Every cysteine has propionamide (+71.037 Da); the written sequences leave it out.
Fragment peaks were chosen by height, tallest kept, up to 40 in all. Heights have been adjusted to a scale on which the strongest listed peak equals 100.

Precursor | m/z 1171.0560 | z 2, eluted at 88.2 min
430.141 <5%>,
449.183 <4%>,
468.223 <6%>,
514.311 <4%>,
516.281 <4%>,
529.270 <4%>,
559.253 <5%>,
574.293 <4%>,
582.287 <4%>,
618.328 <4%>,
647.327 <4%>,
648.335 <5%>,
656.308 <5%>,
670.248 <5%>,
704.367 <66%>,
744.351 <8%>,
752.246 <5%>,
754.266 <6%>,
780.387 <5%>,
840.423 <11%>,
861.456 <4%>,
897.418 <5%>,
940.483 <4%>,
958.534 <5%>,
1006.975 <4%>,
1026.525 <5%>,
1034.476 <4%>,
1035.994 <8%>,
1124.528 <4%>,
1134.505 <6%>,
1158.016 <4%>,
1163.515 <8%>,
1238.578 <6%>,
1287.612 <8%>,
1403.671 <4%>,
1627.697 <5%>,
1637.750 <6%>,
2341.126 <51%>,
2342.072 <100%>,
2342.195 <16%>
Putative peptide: GPFELEAFYSDPQGVPYPEAK
Confidence in the match: tentative, 60%
Precursor neutral mass: 2340.097 Da
Interpreted peaks: {"y6+": 704.37, "b7+": 744.35, "y12+": 1287.61, "b15+": 1637.75}

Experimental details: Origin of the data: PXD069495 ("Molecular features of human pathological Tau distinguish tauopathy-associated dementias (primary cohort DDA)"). Sample organism: Homo sapiens. Sample conditions: material: cerebral cortex; clinical group: Alzheimer disease; extract: sarkosyl-insoluble fraction. Protease used: trypsin. Recorded on timsTOF Pro.